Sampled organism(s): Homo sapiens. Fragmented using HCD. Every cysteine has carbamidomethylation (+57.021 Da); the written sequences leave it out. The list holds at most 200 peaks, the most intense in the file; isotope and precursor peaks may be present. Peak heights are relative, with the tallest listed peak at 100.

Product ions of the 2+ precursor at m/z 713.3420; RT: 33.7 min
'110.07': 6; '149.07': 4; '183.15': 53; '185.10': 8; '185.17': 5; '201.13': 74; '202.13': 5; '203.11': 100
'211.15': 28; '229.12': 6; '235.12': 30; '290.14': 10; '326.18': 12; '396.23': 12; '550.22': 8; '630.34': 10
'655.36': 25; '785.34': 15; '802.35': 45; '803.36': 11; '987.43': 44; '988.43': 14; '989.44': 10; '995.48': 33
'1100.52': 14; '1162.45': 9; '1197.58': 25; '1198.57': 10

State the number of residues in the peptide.
It contains 13 residues.

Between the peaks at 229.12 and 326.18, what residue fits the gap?
A difference of 97.06 is observed; it matches proline (P), residue mass 97.05.

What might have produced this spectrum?
DLPLGQPHYDSPS 99%

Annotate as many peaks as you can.
203.11: y(2); 201.13: a(2); 183.15: internal LP-CO; 802.35: y(7); 987.43: y(9); 235.12: internal PH; 211.15: internal LP; 1197.58: y(11); 1100.52: y(10); 396.23: internal PLGQ; 326.18: b(3); 803.36: y(7) 13C; 290.14: y(3); 1198.57: y(11) 13C; 550.22: y(5)-H2O; 185.10: y(2)-H2O; 110.07: H immonium; 229.12: b(2); 202.13: a(2) 13C